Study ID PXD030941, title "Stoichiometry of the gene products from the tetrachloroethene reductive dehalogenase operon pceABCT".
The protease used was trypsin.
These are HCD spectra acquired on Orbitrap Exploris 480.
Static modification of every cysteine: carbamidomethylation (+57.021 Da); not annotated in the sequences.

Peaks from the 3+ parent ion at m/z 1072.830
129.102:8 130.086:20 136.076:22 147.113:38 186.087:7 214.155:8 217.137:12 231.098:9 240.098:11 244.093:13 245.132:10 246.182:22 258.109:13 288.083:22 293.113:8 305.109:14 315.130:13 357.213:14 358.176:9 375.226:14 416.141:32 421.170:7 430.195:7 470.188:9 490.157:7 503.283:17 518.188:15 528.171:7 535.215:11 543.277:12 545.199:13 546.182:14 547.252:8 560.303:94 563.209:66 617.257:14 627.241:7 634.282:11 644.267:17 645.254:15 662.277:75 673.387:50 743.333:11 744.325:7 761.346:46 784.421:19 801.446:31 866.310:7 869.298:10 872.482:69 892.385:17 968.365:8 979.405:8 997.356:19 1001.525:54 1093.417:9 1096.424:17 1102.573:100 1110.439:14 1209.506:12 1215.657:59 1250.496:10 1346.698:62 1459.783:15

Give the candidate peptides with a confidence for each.
DGDQFVVMDNESYEQIMLTEAQIGQEVK
How sure: 99%

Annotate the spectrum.
- 147.113: y1
- 246.182: y2
- 375.226: y3
- 503.283: y4
- 560.303: y5
- 673.387: y6
- 801.446: y7
- 872.482: y8
- 1001.525: y9
- 1102.573: y10
- 1215.657: y11
- 1346.698: y12
- 1459.783: y13
- 288.083: b3
- 416.141: b4
- 563.209: b5
- 662.277: b6
- 761.346: b7
- 892.385: b8
- 1250.496: b11
- 129.102: y1-H2O
- 130.086: y1-NH3
- 357.213: y3-H2O
- 543.277: y5-NH3
- 784.421: y7-NH3
- 545.199: b5-H2O
- 546.182: b5-NH3
- 644.267: b6-H2O
- 645.254: b6-NH3
- 743.333: b7-H2O
- 744.325: b7-NH3
- 535.215: a5
- 634.282: a6
- 186.087: GQ internal
- 217.137: IM-CO internal
- 231.098: TE internal
- 240.098: EQ-H2O internal
- 244.093: DQ internal
- 245.132: IM internal
- 258.109: EQ internal
- 293.113: YE internal
- 315.130: GQE internal
- 421.170: YEQ internal
- 430.195: TEAQ internal
- 490.157: MDNE internal
- 136.076: Imm-Y